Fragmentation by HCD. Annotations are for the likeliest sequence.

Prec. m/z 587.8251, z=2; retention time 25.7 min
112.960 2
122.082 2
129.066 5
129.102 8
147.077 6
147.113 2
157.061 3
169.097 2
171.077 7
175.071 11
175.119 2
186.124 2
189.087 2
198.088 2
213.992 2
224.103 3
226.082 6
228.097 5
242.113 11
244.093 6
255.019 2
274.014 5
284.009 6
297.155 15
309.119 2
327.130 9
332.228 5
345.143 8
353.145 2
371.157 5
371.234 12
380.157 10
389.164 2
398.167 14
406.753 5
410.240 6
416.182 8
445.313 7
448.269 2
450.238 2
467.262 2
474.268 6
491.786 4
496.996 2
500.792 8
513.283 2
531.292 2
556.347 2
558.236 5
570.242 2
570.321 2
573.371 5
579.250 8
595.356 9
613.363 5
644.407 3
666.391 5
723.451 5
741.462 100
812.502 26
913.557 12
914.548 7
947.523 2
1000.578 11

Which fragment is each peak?
- 129.10: y1-H2O
- 147.08: a2
- 147.11: y1
- 157.06: b2-H2O
- 169.10: AP internal
- 171.08: ST-H2O internal
- 175.07: b2
- 186.12: GK internal
- 189.09: ST internal
- 244.09: b3-H2O
- 297.16: PAQ internal
- 332.23: y3
- 345.14: b4-H2O
- 371.23: y7^2
- 406.75: y8^2
- 410.24: PAQL internal
- 416.18: b5-H2O
- 445.31: y4
- 448.27: y9-H2O^2
- 467.26: PAQLG internal
- 491.79: y10-H2O^2
- 500.79: y10^2
- 556.35: y5-NH3
- 573.37: y5
- 595.36: PAQLGK internal
- 644.41: y6
- 741.46: y7
- 812.50: y8
- 1000.58: y10

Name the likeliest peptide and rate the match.
SSSTAPAQLGKK
Match probability: 0.99

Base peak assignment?
The ion y7 gives the peak at m/z 741.462; it corresponds to the last 7 residues (PAQLGKK), charge 1+.

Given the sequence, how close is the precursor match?
The calculated value is m/z 587.8250, and the resulting error is +0.3 ppm.

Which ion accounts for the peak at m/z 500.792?
The signal at m/z 500.792 is annotated y10^2: the last 10 residues (STAPAQLGKK), charge 2+.